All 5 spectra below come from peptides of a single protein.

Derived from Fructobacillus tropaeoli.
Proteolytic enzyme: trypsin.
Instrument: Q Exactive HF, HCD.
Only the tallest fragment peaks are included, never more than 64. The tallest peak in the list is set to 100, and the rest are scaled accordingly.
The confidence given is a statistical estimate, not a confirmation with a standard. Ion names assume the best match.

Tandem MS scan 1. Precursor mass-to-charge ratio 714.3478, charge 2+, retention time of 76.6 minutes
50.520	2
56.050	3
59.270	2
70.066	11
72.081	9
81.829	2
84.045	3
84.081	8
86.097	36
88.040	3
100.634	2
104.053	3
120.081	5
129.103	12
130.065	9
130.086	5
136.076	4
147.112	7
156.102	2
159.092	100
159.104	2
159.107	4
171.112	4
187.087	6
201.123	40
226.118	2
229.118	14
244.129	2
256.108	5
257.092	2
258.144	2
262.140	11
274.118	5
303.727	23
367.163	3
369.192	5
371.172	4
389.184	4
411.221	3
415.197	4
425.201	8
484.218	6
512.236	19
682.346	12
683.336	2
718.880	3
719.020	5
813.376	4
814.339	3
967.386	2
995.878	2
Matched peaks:
84.081  imm(K-NH3)
86.097  imm(L/I)
88.040  a1
104.053  imm(M)
129.103  y1-H2O
130.086  y1-NH3
136.076  imm(Y)
147.112  y1
159.092  imm(W)
171.112  GI internal
201.123  a2
229.118  b2
244.129  y2-H2O
256.108  WS-H2O internal
258.144  GIS internal
262.140  y2
274.118  WS internal
389.184  SLMG internal
415.197  b3
425.201  y3
484.218  b4-H2O
512.236  y4
682.346  y6
813.376  y7
Rank 1: DLWSLMGISYDK 0.99

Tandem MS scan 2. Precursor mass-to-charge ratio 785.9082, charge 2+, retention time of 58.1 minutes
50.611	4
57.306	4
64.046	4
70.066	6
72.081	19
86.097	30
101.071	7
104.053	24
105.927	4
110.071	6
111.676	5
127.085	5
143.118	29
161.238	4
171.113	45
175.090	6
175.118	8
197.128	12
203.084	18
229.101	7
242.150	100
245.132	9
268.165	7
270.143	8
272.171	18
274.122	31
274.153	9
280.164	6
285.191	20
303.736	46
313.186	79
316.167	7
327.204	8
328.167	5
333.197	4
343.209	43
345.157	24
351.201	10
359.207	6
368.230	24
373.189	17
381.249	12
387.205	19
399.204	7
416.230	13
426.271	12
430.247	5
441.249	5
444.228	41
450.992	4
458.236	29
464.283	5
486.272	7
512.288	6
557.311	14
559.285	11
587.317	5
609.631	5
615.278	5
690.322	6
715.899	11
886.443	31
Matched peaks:
70.066  imm(P)
72.081  imm(V)
86.097  imm(L/I)
101.071  imm(Q)
104.053  imm(M)
143.118  a2
171.113  b2
175.090  AM-CO internal
175.118  y1
197.128  PV internal
203.084  AM internal
242.150  b3
245.132  ML internal
272.171  y2
274.122  AAM internal
285.191  a4
313.186  b4
316.167  AML internal
328.167  PVM internal
343.209  y3
373.189  MLQ internal
387.205  AAML internal
416.230  a5
444.228  b5
458.236  y4
557.311  b6
559.285  y5
615.278  PVMTDA internal
690.322  y6
886.443  y8
Rank 1: AVAAMLQPVMTDAPR 0.99

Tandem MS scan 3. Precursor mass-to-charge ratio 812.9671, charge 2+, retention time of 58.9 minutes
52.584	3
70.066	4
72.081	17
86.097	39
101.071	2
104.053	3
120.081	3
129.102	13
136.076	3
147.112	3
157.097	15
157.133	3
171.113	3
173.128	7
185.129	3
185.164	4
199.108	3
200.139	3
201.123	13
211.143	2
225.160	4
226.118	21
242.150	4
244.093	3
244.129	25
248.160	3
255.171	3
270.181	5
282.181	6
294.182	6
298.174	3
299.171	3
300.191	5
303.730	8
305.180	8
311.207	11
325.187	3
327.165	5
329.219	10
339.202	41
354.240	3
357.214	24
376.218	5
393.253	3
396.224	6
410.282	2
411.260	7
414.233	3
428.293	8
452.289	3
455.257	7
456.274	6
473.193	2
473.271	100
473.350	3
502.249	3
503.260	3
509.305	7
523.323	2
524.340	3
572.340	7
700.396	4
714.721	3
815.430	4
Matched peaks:
70.066  imm(P)
72.081  imm(V)
86.097  imm(L/I)
101.071  imm(Q)
129.102  a2
147.112  y1
157.097  b2
157.133  LA-CO internal
171.113  GL internal
173.128  SL-CO internal
185.129  LA internal
201.123  SL internal
226.118  b3-H2O
242.150  GLA internal
244.093  DQ internal
244.129  b3
248.160  y2
270.181  LVG internal
282.181  VSL-H2O internal
300.191  VSL internal
305.180  y3
325.187  QVP internal
327.165  PAGT internal
329.219  a4
339.202  b4-H2O
357.214  b4
376.218  y4
396.224  QVPA internal
455.257  y5-H2O
473.271  y5
572.340  y6
700.396  y7
815.430  y8
Rank 1: GVSLVGLAIDQVPAGTK 0.99

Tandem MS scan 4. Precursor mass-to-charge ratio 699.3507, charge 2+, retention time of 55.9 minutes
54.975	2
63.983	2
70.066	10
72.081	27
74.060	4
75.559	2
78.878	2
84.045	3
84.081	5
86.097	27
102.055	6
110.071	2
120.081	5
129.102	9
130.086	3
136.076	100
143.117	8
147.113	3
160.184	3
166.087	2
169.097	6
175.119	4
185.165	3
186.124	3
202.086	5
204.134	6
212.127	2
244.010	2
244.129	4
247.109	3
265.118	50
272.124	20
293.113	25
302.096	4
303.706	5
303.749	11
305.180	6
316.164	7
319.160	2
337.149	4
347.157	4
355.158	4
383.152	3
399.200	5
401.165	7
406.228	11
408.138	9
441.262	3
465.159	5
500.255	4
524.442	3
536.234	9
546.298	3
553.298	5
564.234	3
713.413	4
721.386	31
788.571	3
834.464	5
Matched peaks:
70.066  imm(P)
72.081  imm(V)
74.060  imm(T)
84.045  imm(E-H2O)
84.081  imm(K-NH3)
86.097  imm(L/I)
102.055  imm(E)
120.081  imm(F)
129.102  y1-H2O
130.086  y1-NH3
136.076  imm(Y)
147.113  y1
169.097  PA internal
186.124  y2-H2O
204.134  y2
265.118  a2
272.124  DGV internal
293.113  b2
302.096  EDG internal
305.180  y3
316.164  PAF internal
401.165  EDGV internal
406.228  y4
408.138  b3
465.159  b4
536.234  a5
553.298  y5
564.234  b5
721.386  y7
834.464  y8
Rank 1: YEDGVIPAFTTGK 0.99

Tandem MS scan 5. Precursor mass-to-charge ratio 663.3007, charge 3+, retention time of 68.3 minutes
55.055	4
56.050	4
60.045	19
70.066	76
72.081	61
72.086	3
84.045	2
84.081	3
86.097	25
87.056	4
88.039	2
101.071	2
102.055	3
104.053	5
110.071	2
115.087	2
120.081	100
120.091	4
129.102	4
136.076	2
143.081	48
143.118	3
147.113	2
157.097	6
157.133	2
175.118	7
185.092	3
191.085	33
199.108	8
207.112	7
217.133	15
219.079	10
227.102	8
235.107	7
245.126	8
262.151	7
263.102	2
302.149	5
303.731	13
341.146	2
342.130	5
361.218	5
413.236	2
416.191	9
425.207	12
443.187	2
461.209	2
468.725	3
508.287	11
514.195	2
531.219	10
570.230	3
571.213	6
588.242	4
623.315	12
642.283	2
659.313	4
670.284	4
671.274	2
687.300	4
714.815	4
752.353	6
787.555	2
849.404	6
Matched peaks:
60.045  a1
70.066  imm(P)
72.081  imm(V)
84.045  imm(E-H2O)
87.056  imm(N)
88.039  imm(D)
102.055  imm(E)
104.053  imm(M)
120.081  imm(F)
129.102  GV-CO internal
157.097  GV internal
175.118  y1
185.092  SP internal
191.085  a2
199.108  PE-CO internal
207.112  FS-CO internal
219.079  b2
227.102  PE internal
235.107  FS internal
245.126  y2-NH3
262.151  y2
263.102  DF internal
302.149  PFG internal
342.130  PED internal
361.218  y3
416.191  PFGN internal
425.207  y7 2+
468.725  y8 2+
508.287  y4
531.219  PFGND internal
588.242  PFGNDG internal
623.315  y5
752.353  y6
849.404  y7
Rank 1: SMPFGNDGVFSPEDFVSR 0.99

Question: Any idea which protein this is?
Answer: Methionine--tRNA ligase (metG, A0A3F3HG39).

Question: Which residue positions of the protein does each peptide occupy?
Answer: DLWSLMGISYDK (82-93), SMPFGNDGVFSPEDFVSR (339-356), YEDGVIPAFTTGK (379-391), AVAAMLQPVMTDAPR (471-485), GVSLVGLAIDQVPAGTK (499-515).

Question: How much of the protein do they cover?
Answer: 75 of the 680 residues, or 11%.